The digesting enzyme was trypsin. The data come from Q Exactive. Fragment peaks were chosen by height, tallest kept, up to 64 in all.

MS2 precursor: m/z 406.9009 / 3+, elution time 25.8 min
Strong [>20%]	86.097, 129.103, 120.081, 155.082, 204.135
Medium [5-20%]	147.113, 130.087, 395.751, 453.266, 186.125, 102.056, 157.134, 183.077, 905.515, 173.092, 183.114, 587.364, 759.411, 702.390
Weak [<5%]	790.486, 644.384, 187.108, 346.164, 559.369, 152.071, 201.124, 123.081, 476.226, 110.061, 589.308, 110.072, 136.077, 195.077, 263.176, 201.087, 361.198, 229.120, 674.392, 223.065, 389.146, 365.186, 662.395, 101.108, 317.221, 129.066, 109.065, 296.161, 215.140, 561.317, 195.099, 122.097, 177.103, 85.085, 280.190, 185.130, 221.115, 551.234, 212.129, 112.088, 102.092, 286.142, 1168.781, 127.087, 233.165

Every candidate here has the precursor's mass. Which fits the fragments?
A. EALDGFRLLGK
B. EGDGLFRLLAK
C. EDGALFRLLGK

A = EALDGFRLLGK.

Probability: 99%
Identified fragments:
147.113,y1
204.135,y2
317.221,y3
790.486,y7
395.751,y7++
905.515,y8
453.266,y8++
201.087,b2
129.103,y1-H2O
130.087,y1-NH3
186.125,y2-H2O
187.108,y2-NH3
183.077,b2-H2O
296.161,b3-H2O
102.056,a1
173.092,a2
157.134,internal AL-CO
185.130,internal AL
201.124,internal LD-CO
229.120,internal LD
286.142,internal LDG
361.198,internal GFR
476.226,internal DGFR
86.097,imm(L/I)
101.108,imm(K)
112.088,imm(R-NH3)
120.081,imm(F)